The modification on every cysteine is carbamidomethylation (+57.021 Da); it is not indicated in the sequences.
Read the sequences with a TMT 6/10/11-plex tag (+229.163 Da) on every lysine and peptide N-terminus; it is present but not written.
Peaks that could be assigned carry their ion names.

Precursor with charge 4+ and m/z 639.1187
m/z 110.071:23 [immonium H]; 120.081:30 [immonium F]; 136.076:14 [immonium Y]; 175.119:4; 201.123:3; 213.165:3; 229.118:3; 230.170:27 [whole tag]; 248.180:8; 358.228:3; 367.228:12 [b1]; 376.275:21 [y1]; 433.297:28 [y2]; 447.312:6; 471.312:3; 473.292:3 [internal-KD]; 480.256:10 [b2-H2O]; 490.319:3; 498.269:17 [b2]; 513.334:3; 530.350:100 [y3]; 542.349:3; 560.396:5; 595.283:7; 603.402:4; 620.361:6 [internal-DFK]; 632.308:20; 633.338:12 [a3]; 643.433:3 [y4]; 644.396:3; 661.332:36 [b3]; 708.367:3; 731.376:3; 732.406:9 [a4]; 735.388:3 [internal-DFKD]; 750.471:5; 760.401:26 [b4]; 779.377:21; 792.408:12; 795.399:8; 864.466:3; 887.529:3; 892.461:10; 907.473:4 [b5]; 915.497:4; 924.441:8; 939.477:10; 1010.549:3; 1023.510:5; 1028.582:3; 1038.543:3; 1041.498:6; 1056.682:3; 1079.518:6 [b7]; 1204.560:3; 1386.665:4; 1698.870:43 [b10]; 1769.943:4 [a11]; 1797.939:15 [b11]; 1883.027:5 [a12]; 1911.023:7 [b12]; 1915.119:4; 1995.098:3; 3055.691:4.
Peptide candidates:
  HMYVFGDFKDVLIPGK (prob. 99%)
Modifications: only the fixed ones; Elemental formula: C113[13C]12H192N23[15N]3O28S; Theoretical neutral mass: 2552.4434 Da; Precursor error: +0.9 ppm; Explained intensity: 69%; Taxon: Homo sapiens; Measured neutral mass: 2552.446 Da; Order taken from the database: G6-D7, F8-D10

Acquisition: In terms of species, the sample is from Homo sapiens. Sample conditions: material: esophageal biopsy; multiplexed: Barrett's esophagus, paired adjacent normal and non-Barrett's control biopsies. The digesting enzyme was trypsin. The instrument in this experiment was Q Exactive HF-X. The software merged each recognised isotope cluster into one peak at charge 1.